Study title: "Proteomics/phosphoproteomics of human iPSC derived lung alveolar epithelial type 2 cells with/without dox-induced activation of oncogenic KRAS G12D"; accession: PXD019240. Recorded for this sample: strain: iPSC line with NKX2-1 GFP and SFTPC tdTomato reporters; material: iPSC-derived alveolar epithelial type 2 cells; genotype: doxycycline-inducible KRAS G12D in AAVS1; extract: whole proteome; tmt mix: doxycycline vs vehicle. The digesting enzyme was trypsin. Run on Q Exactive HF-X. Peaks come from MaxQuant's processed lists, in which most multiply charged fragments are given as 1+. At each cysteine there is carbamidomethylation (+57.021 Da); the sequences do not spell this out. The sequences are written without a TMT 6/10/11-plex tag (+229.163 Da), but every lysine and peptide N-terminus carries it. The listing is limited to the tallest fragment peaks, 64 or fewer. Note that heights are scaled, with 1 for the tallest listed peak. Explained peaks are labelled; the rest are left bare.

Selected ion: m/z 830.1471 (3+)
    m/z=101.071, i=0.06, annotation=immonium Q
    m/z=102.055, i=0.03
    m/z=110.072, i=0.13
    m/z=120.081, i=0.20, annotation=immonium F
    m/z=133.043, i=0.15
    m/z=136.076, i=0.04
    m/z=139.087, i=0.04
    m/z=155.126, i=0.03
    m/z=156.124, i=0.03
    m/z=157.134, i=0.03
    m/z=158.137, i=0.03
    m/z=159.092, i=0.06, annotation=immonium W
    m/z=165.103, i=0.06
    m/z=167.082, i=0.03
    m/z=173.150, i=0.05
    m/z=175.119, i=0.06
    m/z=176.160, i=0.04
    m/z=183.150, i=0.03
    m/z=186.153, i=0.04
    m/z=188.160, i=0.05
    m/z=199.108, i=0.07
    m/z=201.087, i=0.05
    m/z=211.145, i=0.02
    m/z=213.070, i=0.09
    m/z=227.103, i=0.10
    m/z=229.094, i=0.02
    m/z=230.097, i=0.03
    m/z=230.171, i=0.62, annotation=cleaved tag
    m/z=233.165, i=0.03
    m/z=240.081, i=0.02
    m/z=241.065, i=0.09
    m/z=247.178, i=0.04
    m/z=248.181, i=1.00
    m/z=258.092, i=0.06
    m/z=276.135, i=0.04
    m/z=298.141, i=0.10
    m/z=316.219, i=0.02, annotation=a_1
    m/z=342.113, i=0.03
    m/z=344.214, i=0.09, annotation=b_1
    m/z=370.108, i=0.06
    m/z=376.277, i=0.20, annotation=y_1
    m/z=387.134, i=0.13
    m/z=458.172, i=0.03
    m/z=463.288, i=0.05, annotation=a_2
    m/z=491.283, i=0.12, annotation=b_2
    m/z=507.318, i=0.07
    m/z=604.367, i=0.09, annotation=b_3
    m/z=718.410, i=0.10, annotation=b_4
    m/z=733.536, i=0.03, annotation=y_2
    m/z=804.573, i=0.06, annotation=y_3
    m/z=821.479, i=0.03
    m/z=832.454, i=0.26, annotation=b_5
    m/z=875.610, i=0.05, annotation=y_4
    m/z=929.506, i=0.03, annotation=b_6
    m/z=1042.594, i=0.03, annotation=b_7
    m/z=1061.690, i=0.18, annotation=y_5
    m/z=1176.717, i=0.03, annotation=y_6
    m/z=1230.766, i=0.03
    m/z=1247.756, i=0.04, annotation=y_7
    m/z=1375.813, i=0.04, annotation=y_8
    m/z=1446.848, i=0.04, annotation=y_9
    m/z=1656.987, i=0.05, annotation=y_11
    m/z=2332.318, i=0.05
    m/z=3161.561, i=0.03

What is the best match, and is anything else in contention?
  NFINNPLAQADWAAKK [99%]